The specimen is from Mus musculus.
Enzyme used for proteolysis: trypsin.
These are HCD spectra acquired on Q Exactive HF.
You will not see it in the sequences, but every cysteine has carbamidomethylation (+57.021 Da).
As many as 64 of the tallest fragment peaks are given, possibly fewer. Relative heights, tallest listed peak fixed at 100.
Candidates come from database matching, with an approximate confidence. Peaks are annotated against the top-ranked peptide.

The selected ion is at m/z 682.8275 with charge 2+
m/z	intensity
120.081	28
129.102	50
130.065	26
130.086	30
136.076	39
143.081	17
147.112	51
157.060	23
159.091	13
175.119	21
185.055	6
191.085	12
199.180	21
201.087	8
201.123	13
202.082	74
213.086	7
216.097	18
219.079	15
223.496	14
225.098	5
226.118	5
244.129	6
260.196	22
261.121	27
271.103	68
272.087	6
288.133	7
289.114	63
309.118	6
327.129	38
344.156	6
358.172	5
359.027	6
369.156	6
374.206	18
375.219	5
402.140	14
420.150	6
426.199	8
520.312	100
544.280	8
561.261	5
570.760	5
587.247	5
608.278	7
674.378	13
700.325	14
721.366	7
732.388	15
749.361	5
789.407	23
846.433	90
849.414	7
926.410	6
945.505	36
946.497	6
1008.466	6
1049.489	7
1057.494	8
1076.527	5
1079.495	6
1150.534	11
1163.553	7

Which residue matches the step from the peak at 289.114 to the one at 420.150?
Peak-to-peak difference 131.036; matches methionine (M), residue mass 131.040.

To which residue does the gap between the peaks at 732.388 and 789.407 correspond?
Delta = 57.019; match: glycine (G) (residue mass 57.021).

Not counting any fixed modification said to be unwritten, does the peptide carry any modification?
No modifications to list.

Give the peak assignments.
{"147.112": "y1 +K", "260.196": "y2 +L", "520.312": "y4 +PY", "732.388": "y6 +PD", "789.407": "y7 +G", "846.433": "y8 +G", "945.505": "y9 +V", "202.082": "b2 +SN", "289.114": "b3 +S", "420.150": "b4 +M", "129.102": "y1-H2O", "130.086": "y1-NH3", "185.055": "b2-NH3", "271.103": "b3-H2O", "272.087": "b3-NH3", "402.140": "b4-H2O", "261.121": "a3", "191.085": "int SM-CO", "213.086": "int PD", "219.079": "int SM", "327.129": "int GGPD", "374.206": "int PYL", "136.076": "imm Y"}

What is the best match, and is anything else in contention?
SNSMVGGPDPYLK - 0.99

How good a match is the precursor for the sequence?
The m/z calculates to 682.8294, so the error is -2.7 ppm.

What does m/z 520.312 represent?
What appears at m/z 520.312 is y4, namely the last 4 residues (PYLK), charge 1+.

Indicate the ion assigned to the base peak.
m/z 520.312 is identified as y4, representing the last 4 residues (PYLK), charge 1+.